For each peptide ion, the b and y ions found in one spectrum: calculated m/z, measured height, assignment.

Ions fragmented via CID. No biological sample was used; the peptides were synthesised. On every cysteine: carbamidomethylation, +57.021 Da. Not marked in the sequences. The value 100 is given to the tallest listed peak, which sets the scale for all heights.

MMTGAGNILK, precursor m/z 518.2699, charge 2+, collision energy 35
<pre>
- 147.113 / 1 y1
- 260.197 / 3 y2
- 263.088 / 22 b2
- 336.706 / 1 y7(2+)
- 364.136 / 10 b3
- 373.281 / 1 y3
- 387.229 / 5 y8(2+)
- 421.157 / 1 b4
- 452.750 / 4 y9(2+)
- 487.324 / 4 y4
- 492.194 / 5 b5
- 544.345 / 14 y5
- 549.216 / 1 b6
- 615.382 / 6 y6
- 663.259 / 1 b7
- 672.404 / 25 y7
- 773.452 / 100 y8
- 776.343 / 3 b8
- 889.427 / 4 b9
- 904.492 / 9 y9
</pre>

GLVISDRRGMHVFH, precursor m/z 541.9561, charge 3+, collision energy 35
<pre>
- 156.077 / 2 y1
- 171.113 / 1 b2
- 270.140 / 2 y4(2+)
- 270.181 / 2 b3
- 303.145 / 2 y2
- 364.171 / 1 y6(2+)
- 371.216 / 1 b7(2+)
- 383.265 / 1 b4
- 402.214 / 1 y3
- 449.267 / 1 b8(2+)
- 470.297 / 2 b5
- 477.778 / 1 b9(2+)
- 520.272 / 16 y8(2+)
- 577.785 / 1 y9(2+)
- 585.324 / 2 b6
- 611.827 / 6 b11(2+)
- 621.301 / 2 y10(2+)
- 661.362 / 12 b12(2+)
- 670.313 / 1 y5
- 677.844 / 4 y11(2+)
- 727.334 / 8 y6
- 727.378 / 8 y12(2+)
- 734.896 / 100 b13(2+)
- 741.425 / 1 b7
- 783.920 / 1 y13(2+)
- 883.436 / 1 y7
- 897.526 / 1 b8
- 954.548 / 1 b9
- 1085.588 / 1 b10
- 1154.564 / 1 y9
</pre>

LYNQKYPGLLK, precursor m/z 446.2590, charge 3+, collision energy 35
<pre>
- 147.113 / 1 y1
- 187.144 / 1 y3(2+)
- 215.655 / 1 y4(2+)
- 260.197 / 1 y2
- 264.181 / 15 y5(2+)
- 277.155 / 13 b2
- 324.179 / 2 b5(2+)
- 345.713 / 5 y6(2+)
- 373.281 / 1 y3
- 405.711 / 17 b6(2+)
- 409.760 / 3 y7(2+)
- 430.302 / 7 y4
- 454.237 / 1 b7(2+)
- 473.790 / 3 y8(2+)
- 482.748 / 1 b8(2+)
- 519.256 / 2 b4
- 527.355 / 55 y5
- 530.811 / 89 y9(2+)
- 539.290 / 1 b9(2+)
- 595.832 / 2 b10(2+)
- 612.343 / 100 y10(2+)
- 647.351 / 7 b5
- 690.419 / 8 y6
- 810.414 / 5 b6
- 818.513 / 3 y7
- 946.572 / 1 y8
- 964.489 / 1 b8
- 1060.615 / 1 y9
- 1077.573 / 1 b9
</pre>

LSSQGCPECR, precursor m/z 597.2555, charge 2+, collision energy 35
<pre>
- 175.119 / 1 y1
- 201.123 / 5 b2
- 288.155 / 1 b3
- 335.150 / 12 y2
- 361.141 / 2 y5(2+)
- 416.214 / 7 b4
- 453.681 / 7 y7(2+)
- 464.192 / 2 y3
- 473.235 / 5 b5
- 497.197 / 67 y8(2+)
- 540.714 / 16 y9(2+)
- 561.245 / 100 y4
- 633.266 / 17 b6
- 721.276 / 29 y5
- 730.319 / 1 b7
- 778.297 / 65 y6
- 859.361 / 5 b8
- 906.356 / 9 y7
- 993.388 / 12 y8
- 1019.392 / 4 b9
- 1080.420 / 2 y9
</pre>

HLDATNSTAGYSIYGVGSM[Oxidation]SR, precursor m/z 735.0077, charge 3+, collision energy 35
<pre>
- 219.111 / 1 b4(2+)
- 248.613 / 1 y4(2+)
- 251.150 / 1 b2
- 262.151 / 11 y2
- 277.124 / 1 y5(2+)
- 326.656 / 1 b6(2+)
- 326.658 / 1 y6(2+)
- 355.169 / 1 y7(2+)
- 366.177 / 1 b3
- 370.172 / 1 b7(2+)
- 409.186 / 16 y3
- 420.696 / 1 b8(2+)
- 436.700 / 11 y8(2+)
- 437.214 / 11 b4
- 456.215 / 2 b9(2+)
- 484.725 / 3 b10(2+)
- 493.242 / 4 y9(2+)
- 496.218 / 58 y4
- 536.758 / 4 y10(2+)
- 538.262 / 2 b5
- 553.240 / 100 y5
- 566.257 / 19 b11(2+)
- 609.773 / 15 b12(2+)
- 618.290 / 4 y11(2+)
- 646.801 / 4 y12(2+)
- 652.305 / 31 b6
- 652.308 / 31 y6
- 666.315 / 14 b13(2+)
- 682.319 / 4 y13(2+)
- 709.330 / 88 y7
- 732.843 / 1 y14(2+)
- 739.337 / 10 b7
- 747.847 / 21 b14(2+)
- 776.357 / 36 b15(2+)
- 776.359 / 36 y15(2+)
- 833.380 / 1 y16(2+)
- 840.385 / 7 b8
- 854.402 / 65 b17(2+)
- 872.393 / 77 y8
- 883.904 / 2 y17(2+)
- 897.918 / 24 b18(2+)
- 911.422 / 9 b9
- 919.423 / 1 y18(2+)
- 968.443 / 14 b10
- 976.936 / 1 y19(2+)
- 985.477 / 10 y9
- 1033.478 / 1 y20(2+)
- 1072.509 / 9 y10
- 1131.506 / 12 b11
- 1218.539 / 6 b12
- 1235.573 / 1 y11
- 1292.594 / 2 y12
- 1331.623 / 9 b13
- 1363.631 / 1 y13
- 1494.686 / 1 b14
- 1551.707 / 1 b15
- 1551.711 / 1 y15
- 1650.776 / 1 b16
</pre>

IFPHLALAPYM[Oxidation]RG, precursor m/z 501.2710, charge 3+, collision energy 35
<pre>
- 232.140 / 1 y2
- 261.160 / 11 b2
- 271.623 / 1 y4(2+)
- 304.681 / 1 b5(2+)
- 320.150 / 100 y5(2+)
- 340.200 / 3 b6(2+)
- 355.668 / 21 y6(2+)
- 358.213 / 1 b3
- 379.176 / 4 y3
- 396.742 / 7 b7(2+)
- 412.210 / 3 y7(2+)
- 432.261 / 57 b8(2+)
- 447.729 / 1 y8(2+)
- 480.787 / 4 b9(2+)
- 495.271 / 1 b4
- 542.239 / 9 y4
- 562.319 / 1 b10(2+)
- 572.800 / 1 y10(2+)
- 608.355 / 1 b5
- 621.327 / 65 y11(2+)
- 635.836 / 1 b11(2+)
- 639.292 / 87 y5
- 679.393 / 5 b6
- 694.861 / 5 y12(2+)
- 710.329 / 7 y6
- 713.887 / 1 b12(2+)
- 792.477 / 12 b7
- 823.413 / 2 y7
- 863.514 / 42 b8
- 894.450 / 1 y8
- 1007.534 / 1 y9
</pre>

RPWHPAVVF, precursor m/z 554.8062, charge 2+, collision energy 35
<pre>
- 166.086 / 6 y1
- 254.161 / 3 b2
- 265.155 / 6 y2
- 289.153 / 1 b4(2+)
- 335.190 / 3 y6(2+)
- 364.223 / 4 y3
- 373.198 / 29 b6(2+)
- 422.732 / 100 b7(2+)
- 428.229 / 1 y7(2+)
- 435.260 / 1 y4
- 440.240 / 12 b3
- 472.267 / 90 b8(2+)
- 476.756 / 2 y8(2+)
- 532.313 / 29 y5
- 577.299 / 21 b4
- 669.372 / 46 y6
- 674.352 / 1 b5
- 745.389 / 7 b6
- 844.458 / 14 b7
- 855.451 / 4 y7
- 943.526 / 8 b8
- 952.504 / 1 y8
</pre>